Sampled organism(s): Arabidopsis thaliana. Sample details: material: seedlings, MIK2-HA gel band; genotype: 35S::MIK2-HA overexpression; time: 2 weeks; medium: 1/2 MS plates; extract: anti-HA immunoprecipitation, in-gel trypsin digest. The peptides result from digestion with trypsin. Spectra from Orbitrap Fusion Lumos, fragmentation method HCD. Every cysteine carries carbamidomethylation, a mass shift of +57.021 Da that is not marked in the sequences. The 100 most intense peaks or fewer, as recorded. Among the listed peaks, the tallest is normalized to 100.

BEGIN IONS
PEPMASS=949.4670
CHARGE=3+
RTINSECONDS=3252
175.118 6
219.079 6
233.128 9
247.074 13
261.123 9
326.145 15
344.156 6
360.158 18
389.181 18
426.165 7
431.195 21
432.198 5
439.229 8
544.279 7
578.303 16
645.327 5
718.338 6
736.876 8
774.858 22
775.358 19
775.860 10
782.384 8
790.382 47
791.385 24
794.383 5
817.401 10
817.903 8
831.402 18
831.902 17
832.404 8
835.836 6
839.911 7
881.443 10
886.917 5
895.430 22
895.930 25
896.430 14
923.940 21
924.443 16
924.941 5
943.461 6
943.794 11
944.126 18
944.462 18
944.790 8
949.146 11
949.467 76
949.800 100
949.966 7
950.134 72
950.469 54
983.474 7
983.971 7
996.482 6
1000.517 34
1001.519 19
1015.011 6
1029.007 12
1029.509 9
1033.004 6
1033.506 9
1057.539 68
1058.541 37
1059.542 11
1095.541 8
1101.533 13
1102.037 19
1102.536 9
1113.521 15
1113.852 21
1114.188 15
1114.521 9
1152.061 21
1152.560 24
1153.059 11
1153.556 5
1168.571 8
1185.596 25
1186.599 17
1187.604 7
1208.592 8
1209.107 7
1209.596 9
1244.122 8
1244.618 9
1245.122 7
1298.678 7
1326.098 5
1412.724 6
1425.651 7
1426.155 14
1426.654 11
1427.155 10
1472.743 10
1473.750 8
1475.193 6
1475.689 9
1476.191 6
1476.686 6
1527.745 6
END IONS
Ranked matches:
  DMLALTHVDVSHN(deam)NLQGPIPDNAAFR | 0.98
Molecular formula: C123H192N36O40S; Theoretical neutral mass: 2845.3817 Da; Matched intensity: 79%; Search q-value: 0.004
Annotated peaks:
  175.12 y1
  219.08 a2
  247.07 b2
  360.16 b3
  431.20 b4
  432.20 b4 M+1
  544.28 b5
  578.30 y5
  645.33 b6
  774.86 b14^2
  775.36 b14^2 M+1
  775.86 b14^2 M+2
  782.38 b7
  790.38 y7
  791.39 y7 M+1
  831.40 b15^2
  831.90 b15^2 M+1
  832.40 b15^2 M+2
  881.44 b8
  886.92 b16-NH3^2
  895.43 b16^2
  895.93 b16^2 M+1
  896.43 b16^2 M+2
  923.94 b17^2
  924.44 b17^2 M+1
  924.94 b17^2 M+2
  943.46 parent-H2O^3
  943.79 parent-NH3^3
  944.13 parent-NH3^3 M+1
  944.46 parent-NH3^3 M+2
  944.79 parent-NH3^3 M+3
  949.47 parent^3
  949.80 parent^3 M+1
  950.13 parent^3 M+2
  950.47 parent^3 M+3
  983.47 y18^2
  983.97 y18^2 M+1
  996.48 b9
  1000.52 y9
  1001.52 y9 M+1
  1029.01 b19^2
  1029.51 b19^2 M+1
  1033.00 y19^2
  1033.51 y19^2 M+1
  1057.54 y10
  1058.54 y10 M+1
  1059.54 y10 M+2
  1095.54 b10
  1101.53 y20^2
  1102.04 y20^2 M+1
  1102.54 y20^2 M+2
  1152.06 y21^2
  1152.56 y21^2 M+1
  1153.06 y21^2 M+2
  1153.56 y21^2 M+3
  1168.57 y11-NH3
  1185.60 y11
  1186.60 y11 M+1
  1187.60 y11 M+2
  1208.59 y22^2
  1244.12 y23^2
  1244.62 y23^2 M+1
  1245.12 y23^2 M+2
  1298.68 y12
  1412.72 y13
  1527.75 y14